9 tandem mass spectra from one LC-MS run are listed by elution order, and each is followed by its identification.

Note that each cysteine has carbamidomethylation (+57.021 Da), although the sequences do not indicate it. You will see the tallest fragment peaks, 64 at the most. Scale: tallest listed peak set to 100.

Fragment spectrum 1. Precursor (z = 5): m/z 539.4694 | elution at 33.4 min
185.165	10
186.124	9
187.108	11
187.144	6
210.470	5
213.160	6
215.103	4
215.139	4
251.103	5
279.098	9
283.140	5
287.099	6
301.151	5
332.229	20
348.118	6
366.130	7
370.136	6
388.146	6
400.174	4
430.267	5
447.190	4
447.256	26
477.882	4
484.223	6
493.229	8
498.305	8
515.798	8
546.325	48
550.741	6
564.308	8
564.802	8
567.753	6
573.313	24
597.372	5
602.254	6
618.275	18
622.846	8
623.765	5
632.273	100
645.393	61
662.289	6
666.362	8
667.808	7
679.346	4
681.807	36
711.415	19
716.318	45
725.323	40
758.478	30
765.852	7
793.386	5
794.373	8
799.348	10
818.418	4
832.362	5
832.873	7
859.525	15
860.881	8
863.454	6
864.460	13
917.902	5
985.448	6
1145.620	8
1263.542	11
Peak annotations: {"185.165": "LV-CO internal", "186.124": "GK internal", "187.108": "SV internal", "187.144": "TL-CO internal", "213.160": "LV internal", "215.103": "VD internal", "215.139": "TL internal", "251.103": "a2", "279.098": "b2", "287.099": "DGN internal", "301.151": "N[+0.9840]GK internal", "332.229": "y3", "348.118": "b3-H2O", "366.130": "b3", "388.146": "DGNT internal", "430.267": "y8++", "447.190": "b4-H2O", "447.256": "y4", "515.798": "y10++", "546.325": "y5", "564.308": "y11-H2O++", "564.802": "y11-NH3++", "567.753": "b10++", "573.313": "y11++", "602.254": "b5", "622.846": "y12++", "623.765": "b11-NH3++", "632.273": "b11++", "645.393": "y6", "666.362": "y13++", "681.807": "b12++", "716.318": "b13-H2O++", "725.323": "b13++", "758.478": "y7", "765.852": "b14-H2O++", "859.525": "y8", "860.881": "b16++", "917.902": "b17++", "1145.620": "y11", "1263.542": "b11"}
Possible peptides:
1) YDSVHGRFDGEVSVDGNTLVVN[+0.9840]GKK - 99%
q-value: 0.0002
Precursor neutral mass: 2692.311 Da

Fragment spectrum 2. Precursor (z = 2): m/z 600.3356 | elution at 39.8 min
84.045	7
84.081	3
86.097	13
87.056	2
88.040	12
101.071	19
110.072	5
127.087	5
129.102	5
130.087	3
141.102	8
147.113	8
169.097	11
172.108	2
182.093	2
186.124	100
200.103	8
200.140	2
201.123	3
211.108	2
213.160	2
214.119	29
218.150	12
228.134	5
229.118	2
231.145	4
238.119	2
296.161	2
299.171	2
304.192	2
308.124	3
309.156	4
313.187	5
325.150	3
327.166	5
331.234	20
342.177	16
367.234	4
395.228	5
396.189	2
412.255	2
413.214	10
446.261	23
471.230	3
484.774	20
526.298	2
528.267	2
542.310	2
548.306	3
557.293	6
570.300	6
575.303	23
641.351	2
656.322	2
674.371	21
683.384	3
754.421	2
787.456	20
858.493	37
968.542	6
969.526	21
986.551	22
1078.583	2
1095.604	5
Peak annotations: {"84.045": "E-H2O immonium", "84.081": "K-NH3 immonium", "86.097": "L/I immonium", "87.056": "a1", "101.071": "Q immonium", "129.102": "y1-H2O", "130.087": "y1-NH3", "147.113": "y1", "172.108": "QA-CO internal", "186.124": "a2", "200.103": "QA internal", "200.140": "y2-H2O", "201.123": "y2-NH3", "211.108": "VE-H2O internal", "213.160": "LV internal", "214.119": "b2", "218.150": "y2", "228.134": "VQ internal", "229.118": "VE internal", "299.171": "VQA internal", "313.187": "QAL internal", "325.150": "b3-NH3", "331.234": "y3", "342.177": "b3", "396.189": "b4-NH3", "412.255": "VQAL internal", "413.214": "b4", "446.261": "y4", "484.774": "y9-H2O++", "526.298": "b5", "557.293": "y5-H2O", "575.303": "y5", "674.371": "y6", "787.456": "y7", "858.493": "y8", "968.542": "y9-H2O", "969.526": "y9-NH3", "986.551": "y9"}
Possible peptides:
1) NVQALVEN[+0.9840]LAK - 99%
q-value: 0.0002
Precursor neutral mass: 1198.657 Da

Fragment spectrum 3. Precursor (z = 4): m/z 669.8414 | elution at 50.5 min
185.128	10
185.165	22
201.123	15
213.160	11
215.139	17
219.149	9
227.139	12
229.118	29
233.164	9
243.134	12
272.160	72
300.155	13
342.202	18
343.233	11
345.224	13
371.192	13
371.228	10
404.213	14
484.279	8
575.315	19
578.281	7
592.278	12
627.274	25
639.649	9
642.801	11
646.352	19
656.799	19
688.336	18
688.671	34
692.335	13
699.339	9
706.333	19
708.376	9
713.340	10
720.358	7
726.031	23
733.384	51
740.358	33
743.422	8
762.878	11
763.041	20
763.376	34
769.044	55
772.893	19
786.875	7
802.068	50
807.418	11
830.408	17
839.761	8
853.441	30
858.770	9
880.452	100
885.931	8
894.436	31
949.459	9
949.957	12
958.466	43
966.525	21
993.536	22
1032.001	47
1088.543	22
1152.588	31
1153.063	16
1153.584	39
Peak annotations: {"185.165": "LV-CO internal", "201.123": "VE-CO internal", "213.160": "LV internal", "215.139": "EL-CO internal", "229.118": "VE internal", "243.134": "EL internal", "272.160": "b3", "300.155": "EVA internal", "342.202": "LVE internal", "343.233": "a4", "345.224": "y3", "371.228": "b4", "575.315": "y5", "646.352": "y6", "688.336": "y17+++", "688.671": "y17+++ isotope", "708.376": "y12++", "726.031": "y18+++", "733.384": "y7", "769.044": "y19+++", "772.893": "y13++", "802.068": "y20+++", "830.408": "y14++", "839.761": "y21+++", "858.770": "y22+++", "880.452": "y8", "885.931": "y15-NH3++", "894.436": "y15++", "949.459": "y16-H2O++", "949.957": "y16-NH3++", "958.466": "y16++", "993.536": "y9", "1032.001": "y17++", "1088.543": "y18++", "1153.063": "y19++"}
Possible peptides:
1) TGLVELFQQDEREHIFSATEVAR as its M+1 isotope - 99%
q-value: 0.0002
Precursor neutral mass: 2675.336 Da (M+1 peak)

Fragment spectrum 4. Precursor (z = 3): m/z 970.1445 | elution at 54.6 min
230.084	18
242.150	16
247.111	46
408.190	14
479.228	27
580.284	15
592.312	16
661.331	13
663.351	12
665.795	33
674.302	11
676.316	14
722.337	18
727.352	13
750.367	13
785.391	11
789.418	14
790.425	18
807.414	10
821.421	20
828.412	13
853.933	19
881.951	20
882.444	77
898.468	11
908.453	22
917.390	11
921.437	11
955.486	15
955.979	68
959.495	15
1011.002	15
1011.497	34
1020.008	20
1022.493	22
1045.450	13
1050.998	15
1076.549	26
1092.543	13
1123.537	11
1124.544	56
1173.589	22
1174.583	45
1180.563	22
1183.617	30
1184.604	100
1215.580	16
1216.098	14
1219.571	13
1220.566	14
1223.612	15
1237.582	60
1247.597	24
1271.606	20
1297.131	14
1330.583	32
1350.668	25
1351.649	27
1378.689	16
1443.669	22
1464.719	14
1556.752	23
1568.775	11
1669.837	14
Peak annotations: {"408.190": "y3", "479.228": "y4", "592.312": "y5", "663.351": "y6", "665.795": "b11++", "674.302": "b5", "722.337": "b12++", "821.421": "y8", "908.453": "y9", "917.390": "b7", "1022.493": "y10", "1045.450": "b8", "1123.537": "y11", "1124.544": "y11 isotope", "1173.589": "y13-CH4SO", "1174.583": "y13-CH4SO isotope", "1180.563": "y12", "1219.571": "y13-H2O", "1220.566": "y13-NH3", "1237.582": "y13", "1330.583": "b11", "1350.668": "y14", "1443.669": "b12", "1556.752": "b13", "1669.837": "b14"}
Possible peptides:
1) AREWMDQQGLDLLLGGTNSGTALAM[+15.9949]NK as its M+2 isotope - 99%
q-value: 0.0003
Precursor neutral mass: 2907.412 Da (M+2 peak)

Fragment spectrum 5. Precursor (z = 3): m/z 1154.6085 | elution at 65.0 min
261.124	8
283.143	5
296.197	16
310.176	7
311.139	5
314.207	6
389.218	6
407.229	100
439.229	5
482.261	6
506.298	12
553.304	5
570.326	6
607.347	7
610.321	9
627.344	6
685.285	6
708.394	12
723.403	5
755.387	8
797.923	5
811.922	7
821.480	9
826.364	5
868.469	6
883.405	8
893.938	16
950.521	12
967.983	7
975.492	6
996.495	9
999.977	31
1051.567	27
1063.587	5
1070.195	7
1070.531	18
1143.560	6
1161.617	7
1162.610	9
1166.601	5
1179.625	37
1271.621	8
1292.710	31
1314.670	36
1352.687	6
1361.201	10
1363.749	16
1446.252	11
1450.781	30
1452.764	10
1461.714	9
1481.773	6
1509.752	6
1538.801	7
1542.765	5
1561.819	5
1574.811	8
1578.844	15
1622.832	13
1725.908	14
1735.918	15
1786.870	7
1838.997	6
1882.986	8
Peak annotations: {"261.124": "PY internal", "296.197": "b3-H2O", "310.176": "y2", "314.207": "b3", "389.218": "y3-H2O", "407.229": "y3", "482.261": "b5-NH3", "506.298": "y4", "553.304": "b6-NH3", "570.326": "b6", "607.347": "y5", "610.321": "b7-NH3", "627.344": "b7", "708.394": "y6", "723.403": "b8-NH3", "811.922": "b17++", "821.480": "y7", "868.469": "b18++", "950.521": "y8", "1051.567": "y9", "1162.610": "y10-NH3", "1352.687": "y25-NH3++", "1361.201": "y25++", "1363.749": "y12", "1446.252": "y27++", "1450.781": "y13", "1481.773": "y28++", "1509.752": "b16", "1538.801": "y29++", "1561.819": "y14-NH3", "1578.844": "y14", "1622.832": "b17", "1725.908": "y15", "1735.918": "b18", "1838.997": "y16", "1882.986": "b19"}
Possible peptides:
1) LSLANAGIGSASHLCGLLFQSAIQTELTTVPYK as its M+1 isotope - 99%
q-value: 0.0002
Precursor neutral mass: 3460.804 Da (M+1 peak)

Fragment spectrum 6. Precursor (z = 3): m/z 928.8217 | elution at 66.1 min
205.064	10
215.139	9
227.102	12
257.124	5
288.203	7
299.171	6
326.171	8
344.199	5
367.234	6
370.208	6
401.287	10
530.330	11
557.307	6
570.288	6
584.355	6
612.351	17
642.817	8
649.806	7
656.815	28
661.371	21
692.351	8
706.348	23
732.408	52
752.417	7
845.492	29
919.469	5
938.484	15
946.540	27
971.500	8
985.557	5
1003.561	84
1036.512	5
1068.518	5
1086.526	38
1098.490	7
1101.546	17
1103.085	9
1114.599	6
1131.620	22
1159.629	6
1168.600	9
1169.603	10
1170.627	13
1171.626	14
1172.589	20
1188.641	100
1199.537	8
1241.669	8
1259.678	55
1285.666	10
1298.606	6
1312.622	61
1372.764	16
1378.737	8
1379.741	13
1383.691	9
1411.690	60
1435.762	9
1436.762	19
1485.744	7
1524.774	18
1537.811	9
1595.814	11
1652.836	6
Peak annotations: {"215.139": "b2", "227.102": "PE internal", "257.124": "AGQ internal", "288.203": "y2", "326.171": "PEV internal", "344.199": "b3-H2O", "370.208": "IAGQ internal", "401.287": "y3", "530.330": "y4", "557.307": "y10-H2O++", "584.355": "a5", "612.351": "b5", "656.815": "b11++", "661.371": "y5", "706.348": "b12++", "732.408": "y6", "845.492": "y7", "946.540": "y8", "971.500": "b8", "985.557": "y9-H2O", "1003.561": "y9", "1068.518": "b9-H2O", "1086.526": "b9", "1114.599": "y10-NH3", "1131.620": "y10", "1170.627": "y11-H2O", "1171.626": "y11-H2O isotope", "1188.641": "y11", "1241.669": "y12-H2O", "1259.678": "y12", "1312.622": "b11", "1372.764": "y13", "1383.691": "a12", "1411.690": "b12", "1524.774": "b13", "1595.814": "b14", "1652.836": "b15"}
Possible peptides:
1) LTFIHPFDDPEVIAGQGTIAMEILR as its M+1 isotope - 99%
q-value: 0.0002
Precursor neutral mass: 2783.443 Da (M+1 peak)

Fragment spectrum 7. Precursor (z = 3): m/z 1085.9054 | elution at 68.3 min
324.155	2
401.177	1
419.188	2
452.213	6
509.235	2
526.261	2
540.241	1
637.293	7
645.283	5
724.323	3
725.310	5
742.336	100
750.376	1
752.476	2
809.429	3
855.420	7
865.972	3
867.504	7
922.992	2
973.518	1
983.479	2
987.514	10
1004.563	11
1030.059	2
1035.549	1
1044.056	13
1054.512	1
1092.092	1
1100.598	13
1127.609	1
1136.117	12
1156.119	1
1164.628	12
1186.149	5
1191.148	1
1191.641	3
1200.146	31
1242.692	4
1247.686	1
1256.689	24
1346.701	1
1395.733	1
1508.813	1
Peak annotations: {"324.155": "PPE internal", "401.177": "y4-H2O", "419.188": "y4", "452.213": "PPEQ internal", "509.235": "PPEQG internal", "540.241": "PEQGQ internal", "637.293": "PPEQGQ internal", "645.283": "y6", "724.323": "y7-H2O", "725.310": "y7-NH3", "742.336": "y7", "752.476": "b7", "809.429": "b16++", "855.420": "y8", "865.972": "b17++", "867.504": "b8", "922.992": "b18++", "983.479": "y10", "987.514": "b19++", "1004.563": "b9", "1035.549": "b20-NH3++", "1044.056": "b20++", "1054.512": "y11", "1092.092": "b21-NH3++", "1100.598": "b21++", "1127.609": "b22-NH3++", "1136.117": "b22++", "1156.119": "b23-NH3++", "1164.628": "b23++", "1191.148": "b24-H2O++", "1191.641": "b24-NH3++", "1200.146": "b24++", "1247.686": "b25-H2O++", "1256.689": "b25++", "1346.701": "b13"}
Possible peptides:
1) RLQALAVDHPGGMTGLLNELLAGALPPEQGQS as its M+2 isotope - 99%
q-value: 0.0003
Precursor neutral mass: 3254.694 Da (M+2 peak)

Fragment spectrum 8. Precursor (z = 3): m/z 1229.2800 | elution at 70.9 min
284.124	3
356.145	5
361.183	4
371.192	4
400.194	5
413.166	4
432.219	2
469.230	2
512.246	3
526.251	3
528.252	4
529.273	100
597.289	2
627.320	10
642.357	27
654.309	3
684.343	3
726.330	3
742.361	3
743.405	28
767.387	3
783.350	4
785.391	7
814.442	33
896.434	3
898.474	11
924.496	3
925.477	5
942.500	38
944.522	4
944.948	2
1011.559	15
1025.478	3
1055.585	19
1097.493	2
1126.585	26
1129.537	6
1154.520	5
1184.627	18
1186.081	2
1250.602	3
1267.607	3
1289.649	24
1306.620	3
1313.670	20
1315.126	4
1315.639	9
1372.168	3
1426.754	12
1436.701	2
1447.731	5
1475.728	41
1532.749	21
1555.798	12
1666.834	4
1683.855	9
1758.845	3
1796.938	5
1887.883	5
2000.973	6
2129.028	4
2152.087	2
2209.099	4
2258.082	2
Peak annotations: {"284.124": "GPE internal", "356.145": "PEE internal", "361.183": "y3", "371.192": "ELQ internal", "400.194": "b3", "413.166": "GPEE internal", "432.219": "y4", "469.230": "PEEL internal", "512.246": "y5-NH3", "528.252": "b4", "529.273": "y5", "597.289": "PEELQ internal", "627.320": "b5", "642.357": "y6", "684.343": "b6", "726.330": "PEELQE internal", "743.405": "y7", "767.387": "b7-H2O", "785.391": "b7", "814.442": "y8", "898.474": "b8", "924.496": "y9-H2O", "925.477": "y9-NH3", "942.500": "y9", "1011.559": "b9", "1055.585": "y10", "1126.585": "b10", "1129.537": "b19++", "1184.627": "y11", "1186.081": "b20++", "1250.602": "b21++", "1289.649": "b11", "1306.620": "b22-NH3++", "1313.670": "y12", "1315.126": "b22++", "1315.639": "b22++ isotope", "1426.754": "y13", "1447.731": "a12", "1475.728": "b12", "1532.749": "b13", "1555.798": "y14", "1666.834": "y15-NH3", "1683.855": "y15", "1758.845": "b15", "1796.938": "y16", "1887.883": "b16", "2000.973": "b17", "2129.028": "b18", "2152.087": "y19", "2209.099": "y20", "2258.082": "b19"}
Possible peptides:
1) RQDQVGTLLDYWGPEELQELEEIQATLPAEGR as its M+2 isotope - 99%
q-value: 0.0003
Precursor neutral mass: 3684.818 Da (M+2 peak)

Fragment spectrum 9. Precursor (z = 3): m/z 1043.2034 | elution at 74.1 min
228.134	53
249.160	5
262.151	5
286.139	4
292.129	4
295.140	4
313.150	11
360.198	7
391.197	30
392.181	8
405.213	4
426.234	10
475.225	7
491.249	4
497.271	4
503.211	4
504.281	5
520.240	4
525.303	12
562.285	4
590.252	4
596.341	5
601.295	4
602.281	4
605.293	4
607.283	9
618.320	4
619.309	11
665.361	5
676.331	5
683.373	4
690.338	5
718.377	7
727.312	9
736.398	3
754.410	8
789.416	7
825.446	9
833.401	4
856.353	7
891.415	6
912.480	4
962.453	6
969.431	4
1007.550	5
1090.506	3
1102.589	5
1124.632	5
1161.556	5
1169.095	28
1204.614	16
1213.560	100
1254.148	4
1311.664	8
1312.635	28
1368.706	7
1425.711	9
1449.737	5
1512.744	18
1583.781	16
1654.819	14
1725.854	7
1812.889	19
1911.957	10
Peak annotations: {"228.134": "b2", "286.139": "DVA internal", "292.129": "QY internal", "295.140": "PSQ-H2O internal", "313.150": "PSQ internal", "360.198": "y3", "391.197": "b3", "392.181": "YID internal", "405.213": "QYI internal", "426.234": "PSQI internal", "475.225": "y4", "491.249": "YIDV internal", "504.281": "b4", "520.240": "QYID internal", "525.303": "PSQIV internal", "590.252": "y5", "601.295": "b5-H2O", "602.281": "b5-NH3", "607.283": "y10++", "619.309": "b5", "718.377": "b6", "727.312": "y6", "789.416": "b7", "856.353": "y7", "969.431": "y8", "1169.095": "y22++", "1204.614": "y23++", "1213.560": "y10", "1254.148": "y24++", "1311.664": "y25++", "1312.635": "y11", "1425.711": "y12", "1449.737": "y27++", "1512.744": "y13", "1583.781": "y14", "1654.819": "y15", "1725.854": "y16", "1812.889": "y17", "1911.957": "y18"}
Possible peptides:
1) VQYIDVAPSQIVSAAASLVPFLEHDDANR as its M+2 isotope - 99%
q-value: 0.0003
Precursor neutral mass: 3126.588 Da (M+2 peak)

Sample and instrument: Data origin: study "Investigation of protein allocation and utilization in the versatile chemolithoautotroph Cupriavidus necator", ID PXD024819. Sample species: Cupriavidus necator H16. The sample: strain: H16 (DSM 428); genome: GCA_000009285.2; material: whole cells; setting: chemostat steady state; medium: minimal medium, ammonium limitation (fructose carbon source); dilution rate: 0.20 per hour. Cleavage enzyme: trypsin. Data were collected with HCD fragmentation on Q Exactive HF.